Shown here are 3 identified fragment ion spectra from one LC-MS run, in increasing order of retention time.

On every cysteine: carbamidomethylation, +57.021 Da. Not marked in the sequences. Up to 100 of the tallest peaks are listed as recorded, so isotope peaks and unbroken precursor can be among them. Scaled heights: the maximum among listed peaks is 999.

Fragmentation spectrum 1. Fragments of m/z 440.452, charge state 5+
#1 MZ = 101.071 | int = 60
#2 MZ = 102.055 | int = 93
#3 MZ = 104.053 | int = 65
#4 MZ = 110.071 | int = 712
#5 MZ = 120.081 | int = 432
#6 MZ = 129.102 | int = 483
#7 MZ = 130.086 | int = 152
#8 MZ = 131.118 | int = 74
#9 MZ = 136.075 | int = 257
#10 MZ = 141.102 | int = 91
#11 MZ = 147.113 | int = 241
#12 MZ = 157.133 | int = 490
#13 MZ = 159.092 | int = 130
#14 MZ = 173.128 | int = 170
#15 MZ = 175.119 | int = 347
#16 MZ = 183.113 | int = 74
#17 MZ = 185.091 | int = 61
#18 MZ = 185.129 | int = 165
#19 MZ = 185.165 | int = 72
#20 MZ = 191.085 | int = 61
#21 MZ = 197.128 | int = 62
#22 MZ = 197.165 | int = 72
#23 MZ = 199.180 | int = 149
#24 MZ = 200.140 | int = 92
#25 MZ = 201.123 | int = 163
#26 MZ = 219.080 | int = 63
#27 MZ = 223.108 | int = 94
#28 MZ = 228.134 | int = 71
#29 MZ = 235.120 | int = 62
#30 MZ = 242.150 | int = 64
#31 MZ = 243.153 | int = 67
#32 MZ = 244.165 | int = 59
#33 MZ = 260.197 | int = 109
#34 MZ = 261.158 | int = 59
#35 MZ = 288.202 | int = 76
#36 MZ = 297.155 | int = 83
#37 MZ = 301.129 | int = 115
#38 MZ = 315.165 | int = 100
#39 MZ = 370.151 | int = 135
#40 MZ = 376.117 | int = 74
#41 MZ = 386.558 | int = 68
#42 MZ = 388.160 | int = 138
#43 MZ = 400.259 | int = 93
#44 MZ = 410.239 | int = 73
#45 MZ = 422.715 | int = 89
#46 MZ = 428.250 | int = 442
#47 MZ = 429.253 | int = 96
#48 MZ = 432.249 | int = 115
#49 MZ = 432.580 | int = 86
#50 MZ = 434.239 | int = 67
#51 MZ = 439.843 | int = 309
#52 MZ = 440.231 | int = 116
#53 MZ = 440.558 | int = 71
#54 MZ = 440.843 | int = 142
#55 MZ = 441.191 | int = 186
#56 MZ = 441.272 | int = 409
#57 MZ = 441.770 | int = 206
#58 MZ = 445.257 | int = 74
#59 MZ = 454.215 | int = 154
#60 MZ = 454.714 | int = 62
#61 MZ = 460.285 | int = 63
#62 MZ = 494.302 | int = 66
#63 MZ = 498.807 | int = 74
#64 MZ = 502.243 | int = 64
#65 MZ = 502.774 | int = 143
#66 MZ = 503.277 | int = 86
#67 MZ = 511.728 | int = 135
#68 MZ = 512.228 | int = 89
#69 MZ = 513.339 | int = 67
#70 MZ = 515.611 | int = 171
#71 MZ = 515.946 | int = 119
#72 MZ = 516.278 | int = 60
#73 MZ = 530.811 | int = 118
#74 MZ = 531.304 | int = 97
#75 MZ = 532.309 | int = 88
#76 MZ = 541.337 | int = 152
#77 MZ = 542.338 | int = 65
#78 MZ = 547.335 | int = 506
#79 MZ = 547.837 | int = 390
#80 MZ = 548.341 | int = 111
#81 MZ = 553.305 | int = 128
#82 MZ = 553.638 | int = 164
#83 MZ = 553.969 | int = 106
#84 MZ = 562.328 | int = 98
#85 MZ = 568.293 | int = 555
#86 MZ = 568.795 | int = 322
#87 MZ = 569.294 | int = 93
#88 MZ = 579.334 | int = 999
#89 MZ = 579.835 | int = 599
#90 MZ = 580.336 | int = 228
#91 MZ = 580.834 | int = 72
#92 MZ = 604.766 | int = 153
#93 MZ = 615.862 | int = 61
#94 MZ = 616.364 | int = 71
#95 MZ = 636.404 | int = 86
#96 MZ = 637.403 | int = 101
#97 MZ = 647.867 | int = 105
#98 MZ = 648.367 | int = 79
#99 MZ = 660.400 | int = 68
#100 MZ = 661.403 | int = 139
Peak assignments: 175.12 = y1+ | 530.81 = y8++ | 579.33 = y9++ | 386.56 = y9+++ | 647.87 = y10++ | 432.25 = y10+++ | 515.61 = y12+++ | 553.31 = y13+++ | 200.14 = b2+ | 315.17 = b3+ | 428.25 = b4+ | 541.34 = b5+ | 498.81 = y8-CH4SO++ | 547.34 = y9-CH4SO++ | 615.86 = y10-CH4SO++ | 183.11 = b2-NH3+ | 297.16 = b3-H2O+ | 410.24 = b4-H2O+ | 636.40 = b6-H2O+ | 637.40 = b6-NH3+ | 400.26 = a4+ | 513.34 = a5+ | 370.15 = internal SYH-H2O | 388.16 = internal SYH | 445.26 = internal HPPI | 104.05 = immonium M | 110.07 = immonium H | 120.08 = immonium F | 136.08 = immonium Y | 429.25 = b4+ iso1 | 432.58 = y10+++ iso1 | 515.95 = y12+++ iso1 | 516.28 = y12+++ iso2 | 542.34 = b5+ iso1 | 547.84 = y9-CH4SO++ iso1 | 548.34 = y9-CH4SO++ iso2 | 553.64 = y13+++ iso1 | 553.97 = y13+++ iso2 | 579.84 = y9++ iso1 | 580.34 = y9++ iso2 | 580.83 = y9++ iso3 | 616.36 = y10-CH4SO++ iso1 | 648.37 = y10++ iso1
Best candidate: KADLILSYHPPIFRPM[Oxidation]KR
Probability: 99%
Intensity explained: 51%

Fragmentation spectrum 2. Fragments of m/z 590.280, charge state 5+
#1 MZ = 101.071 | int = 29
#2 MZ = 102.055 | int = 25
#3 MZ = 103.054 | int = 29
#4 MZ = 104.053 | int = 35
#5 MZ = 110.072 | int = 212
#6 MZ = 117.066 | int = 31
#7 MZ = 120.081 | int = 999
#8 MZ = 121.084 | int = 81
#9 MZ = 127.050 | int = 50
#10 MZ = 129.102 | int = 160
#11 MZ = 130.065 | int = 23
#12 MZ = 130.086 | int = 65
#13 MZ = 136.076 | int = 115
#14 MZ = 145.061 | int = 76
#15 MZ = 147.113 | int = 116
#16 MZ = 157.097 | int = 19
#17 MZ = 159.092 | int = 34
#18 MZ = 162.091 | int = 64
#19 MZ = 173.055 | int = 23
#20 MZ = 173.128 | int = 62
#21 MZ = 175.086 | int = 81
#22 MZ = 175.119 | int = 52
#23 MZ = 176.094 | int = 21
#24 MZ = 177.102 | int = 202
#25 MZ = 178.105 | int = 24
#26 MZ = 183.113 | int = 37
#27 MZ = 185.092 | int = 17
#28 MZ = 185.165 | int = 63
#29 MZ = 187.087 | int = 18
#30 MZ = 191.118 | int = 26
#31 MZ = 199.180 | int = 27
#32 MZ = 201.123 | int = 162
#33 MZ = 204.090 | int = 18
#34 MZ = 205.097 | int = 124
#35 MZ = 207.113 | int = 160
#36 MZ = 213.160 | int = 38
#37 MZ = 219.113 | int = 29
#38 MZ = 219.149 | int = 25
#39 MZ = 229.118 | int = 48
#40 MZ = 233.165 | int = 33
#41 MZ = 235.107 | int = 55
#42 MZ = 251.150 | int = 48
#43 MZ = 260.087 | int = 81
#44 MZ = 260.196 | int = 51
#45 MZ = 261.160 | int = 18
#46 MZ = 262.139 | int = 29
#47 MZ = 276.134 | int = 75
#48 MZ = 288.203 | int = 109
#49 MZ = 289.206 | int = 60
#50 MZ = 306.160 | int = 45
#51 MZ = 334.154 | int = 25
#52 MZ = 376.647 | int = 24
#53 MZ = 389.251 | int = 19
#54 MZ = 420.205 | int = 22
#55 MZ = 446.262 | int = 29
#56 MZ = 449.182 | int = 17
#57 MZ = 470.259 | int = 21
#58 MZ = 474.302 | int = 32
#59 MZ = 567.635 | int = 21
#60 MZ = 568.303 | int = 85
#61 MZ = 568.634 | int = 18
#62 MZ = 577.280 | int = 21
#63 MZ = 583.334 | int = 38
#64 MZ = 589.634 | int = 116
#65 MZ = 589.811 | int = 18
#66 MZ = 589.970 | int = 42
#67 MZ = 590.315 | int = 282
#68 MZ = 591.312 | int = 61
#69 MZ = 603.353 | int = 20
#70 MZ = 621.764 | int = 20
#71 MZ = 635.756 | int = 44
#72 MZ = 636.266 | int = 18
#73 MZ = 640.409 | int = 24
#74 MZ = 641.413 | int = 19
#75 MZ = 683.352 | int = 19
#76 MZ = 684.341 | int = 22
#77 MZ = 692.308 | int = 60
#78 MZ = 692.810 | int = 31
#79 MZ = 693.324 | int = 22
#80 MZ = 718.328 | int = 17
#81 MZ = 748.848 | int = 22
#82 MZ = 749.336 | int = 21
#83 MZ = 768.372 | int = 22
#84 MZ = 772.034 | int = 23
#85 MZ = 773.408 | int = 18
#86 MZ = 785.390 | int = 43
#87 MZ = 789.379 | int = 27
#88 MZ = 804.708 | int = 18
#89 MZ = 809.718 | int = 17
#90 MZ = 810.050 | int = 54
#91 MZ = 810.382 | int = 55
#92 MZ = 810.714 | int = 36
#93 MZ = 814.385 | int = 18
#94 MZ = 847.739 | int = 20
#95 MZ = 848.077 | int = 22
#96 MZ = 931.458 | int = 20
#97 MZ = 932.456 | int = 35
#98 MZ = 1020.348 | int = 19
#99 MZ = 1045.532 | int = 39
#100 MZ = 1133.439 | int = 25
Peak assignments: 147.11 = y1+ | 260.20 = y2+ | 446.26 = y4+ | 785.39 = y7+ | 932.46 = y8+ | 1045.53 = y9+ | 470.26 = y12+++ | 810.05 = y20+++ | 847.74 = y21+++ | 235.11 = b2+ | 129.10 = y1-H2O+ | 130.09 = y1-NH3+ | 207.11 = a2+ | 260.09 = internal SGD | 101.07 = immonium Q | 102.06 = immonium E | 110.07 = immonium H | 120.08 = immonium F | 121.08 = immonium F iso1 | 810.38 = y20+++ iso1 | 810.71 = y20+++ iso2 | 848.08 = y21+++ iso1
Best candidate: FSGDLDDQTCREDLHILFSN[Deamidated]HGEIK
Probability: 90%
Intensity explained: 41%

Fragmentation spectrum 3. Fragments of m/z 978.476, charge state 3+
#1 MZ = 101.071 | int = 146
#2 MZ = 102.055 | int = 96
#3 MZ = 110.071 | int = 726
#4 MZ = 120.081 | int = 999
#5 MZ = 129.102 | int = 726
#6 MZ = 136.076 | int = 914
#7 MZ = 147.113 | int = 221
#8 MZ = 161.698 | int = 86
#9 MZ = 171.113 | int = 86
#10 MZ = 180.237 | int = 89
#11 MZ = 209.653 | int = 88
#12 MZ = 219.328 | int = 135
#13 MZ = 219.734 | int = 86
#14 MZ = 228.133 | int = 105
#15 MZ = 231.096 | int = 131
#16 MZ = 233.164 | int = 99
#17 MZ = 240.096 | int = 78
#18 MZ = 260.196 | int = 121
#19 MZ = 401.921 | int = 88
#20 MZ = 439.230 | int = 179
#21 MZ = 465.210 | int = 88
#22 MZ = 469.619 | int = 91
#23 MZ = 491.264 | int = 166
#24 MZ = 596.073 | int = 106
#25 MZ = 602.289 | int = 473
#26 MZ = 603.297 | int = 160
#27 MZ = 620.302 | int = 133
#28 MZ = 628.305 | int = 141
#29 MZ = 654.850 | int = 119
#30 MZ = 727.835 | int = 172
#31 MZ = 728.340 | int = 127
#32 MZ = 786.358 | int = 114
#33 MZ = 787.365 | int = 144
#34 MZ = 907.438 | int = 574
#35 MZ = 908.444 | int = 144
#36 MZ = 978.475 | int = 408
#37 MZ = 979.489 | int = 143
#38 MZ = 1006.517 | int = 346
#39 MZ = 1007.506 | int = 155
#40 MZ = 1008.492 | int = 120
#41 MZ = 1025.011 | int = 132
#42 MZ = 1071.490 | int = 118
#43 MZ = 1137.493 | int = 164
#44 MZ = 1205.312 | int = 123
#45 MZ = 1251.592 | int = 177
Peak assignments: 147.11 = y1+ | 260.20 = y2+ | 491.26 = y4+ | 620.30 = y5+ | 907.44 = y8+ | 1006.52 = y9+ | 1251.59 = y11+ | 439.23 = b4+ | 602.29 = b5+ | 786.36 = b7+ | 727.84 = b13++ | 129.10 = y1-H2O+ | 171.11 = internal AV | 228.13 = internal VQ | 101.07 = immonium Q | 102.06 = immonium E | 110.07 = immonium H | 136.08 = immonium Y | 603.30 = b5+ iso1 | 728.34 = b13++ iso1 | 787.37 = b7+ iso1 | 908.44 = y8+ iso1
Best candidate: HSTIYPSPEELEAVQNMVSTVECALK with an M+1 precursor
Probability: 90%
Intensity explained: 61%

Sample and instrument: The analysed material came from Homo sapiens. Experimental condition: strain: primary erythroid progenitor (CFU-E) cells; material: whole cell lysate; clinical group: healthy donor; treatment: unstimulated, growth factor deprived; method: label-free LC-MS/MS, Q Exactive. The protease used was trypsin. The peptide ions were fragmented by HCD.